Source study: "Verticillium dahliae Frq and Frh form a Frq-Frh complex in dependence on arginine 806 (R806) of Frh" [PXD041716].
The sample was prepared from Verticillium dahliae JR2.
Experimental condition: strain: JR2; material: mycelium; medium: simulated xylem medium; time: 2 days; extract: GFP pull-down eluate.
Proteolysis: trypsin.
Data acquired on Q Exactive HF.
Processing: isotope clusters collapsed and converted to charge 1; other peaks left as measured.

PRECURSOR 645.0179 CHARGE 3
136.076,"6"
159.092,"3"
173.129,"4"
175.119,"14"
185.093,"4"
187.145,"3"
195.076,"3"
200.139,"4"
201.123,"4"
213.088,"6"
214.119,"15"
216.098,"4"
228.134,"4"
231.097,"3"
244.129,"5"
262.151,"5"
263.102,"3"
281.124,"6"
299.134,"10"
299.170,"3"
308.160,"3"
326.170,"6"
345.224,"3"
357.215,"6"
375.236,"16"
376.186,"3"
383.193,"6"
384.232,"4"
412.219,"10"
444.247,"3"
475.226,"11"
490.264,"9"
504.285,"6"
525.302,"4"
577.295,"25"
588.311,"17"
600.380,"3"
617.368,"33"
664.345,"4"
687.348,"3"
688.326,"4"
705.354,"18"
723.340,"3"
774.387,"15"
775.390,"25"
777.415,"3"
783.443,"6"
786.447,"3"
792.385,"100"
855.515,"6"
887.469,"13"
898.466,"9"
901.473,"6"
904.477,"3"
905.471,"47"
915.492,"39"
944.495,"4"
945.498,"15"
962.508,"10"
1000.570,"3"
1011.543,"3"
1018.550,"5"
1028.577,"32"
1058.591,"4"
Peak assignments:
175.119 → y1 +R
262.151 → y2 +S
375.236 → y3 +L
490.264 → y4 +D
577.295 → y5 +S
705.354 → y6 +Q
792.385 → y7 +S
905.471 → y8 +I
1018.550 → y9 +I
244.129 → b2 +KD
504.285 → b4 +FL
617.368 → b5 +L
915.492 → b8 +PSN
1028.577 → b9 +I
687.348 → y6-H2O
688.326 → y6-NH3
783.443 → b7-H2O
898.466 → b8-NH3
1011.543 → b9-NH3
173.129 → int(IS-CO)
185.093 → int(PS)
200.139 → int(NI-CO)
201.123 → int(IS)
216.098 → int(SQ)
228.134 → int(NI)
263.102 → int(DF)
281.124 → int(PSN-H2O)
299.134 → int(PSN)
376.186 → int(DFL)
412.219 → int(LPSN)
525.302 → int(PSNII)
Candidates: {"KDFLLPSNIISQSDLSR": "confident, 99%"}
Mods: none | Formula: C85H141N23O28 | Calculated monoisotopic mass: 1932.0316 Da | Cleavages seen: 12 of 16 | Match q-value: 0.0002 | Order not fixed by the main ion series: K1-D2, F3-L4, P6-N8